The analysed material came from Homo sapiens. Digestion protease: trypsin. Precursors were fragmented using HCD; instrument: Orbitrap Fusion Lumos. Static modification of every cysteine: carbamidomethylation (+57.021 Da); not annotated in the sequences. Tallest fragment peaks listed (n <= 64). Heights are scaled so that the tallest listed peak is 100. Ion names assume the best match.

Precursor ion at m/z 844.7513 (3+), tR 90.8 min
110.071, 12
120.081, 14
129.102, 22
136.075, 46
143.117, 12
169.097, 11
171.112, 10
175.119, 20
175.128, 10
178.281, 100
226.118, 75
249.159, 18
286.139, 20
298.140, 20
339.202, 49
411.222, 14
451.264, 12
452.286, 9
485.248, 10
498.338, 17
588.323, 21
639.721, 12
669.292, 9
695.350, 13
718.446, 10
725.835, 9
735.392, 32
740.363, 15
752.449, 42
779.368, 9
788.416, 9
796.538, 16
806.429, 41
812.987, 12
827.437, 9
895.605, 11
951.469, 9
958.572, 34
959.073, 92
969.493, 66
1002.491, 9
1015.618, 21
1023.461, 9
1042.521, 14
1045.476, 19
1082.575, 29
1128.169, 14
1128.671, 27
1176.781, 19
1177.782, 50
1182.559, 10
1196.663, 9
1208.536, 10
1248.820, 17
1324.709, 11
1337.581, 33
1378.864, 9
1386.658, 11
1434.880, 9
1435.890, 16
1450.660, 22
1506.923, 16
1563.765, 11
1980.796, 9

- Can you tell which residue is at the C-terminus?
  Residue: arginine (R).

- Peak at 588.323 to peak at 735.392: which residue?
  Taking the difference yields 147.069, in agreement with phenylalanine (F), residue mass 147.068.

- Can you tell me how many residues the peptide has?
  Number of residues: 20.

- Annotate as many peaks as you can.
  y1 at 175.119, y3 at 451.264, y4 at 588.323, y5 at 735.392, y6 at 806.429, y7 at 969.493, y7(2+) at 485.248, y8 at 1082.575, y10 at 1324.709, y14(2+) at 951.469, b2 at 171.112, b3 at 286.139, b9 at 1045.476, b10 at 1208.536, b11 at 1337.581, b11(2+) at 669.292, b12 at 1450.660, b12(2+) at 725.835, a2 at 143.117, immonium H at 110.071, immonium F at 120.081, immonium Y at 136.075

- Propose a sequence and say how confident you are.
  AVDLMTHNYYELLYAFHIYR
How sure: near certain

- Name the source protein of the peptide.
  Nuclear pore complex protein Nup160 (NUP160, Q12769), residues 1072 to 1091.

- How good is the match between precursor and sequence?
  By calculation the m/z is 844.7509, which means an error of +0.5 ppm.

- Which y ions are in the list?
  y1, y3, y4, y5, y6, y7, y8, y10 and y14.

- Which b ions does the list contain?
  b2, b3, b9, b10, b11 and b12.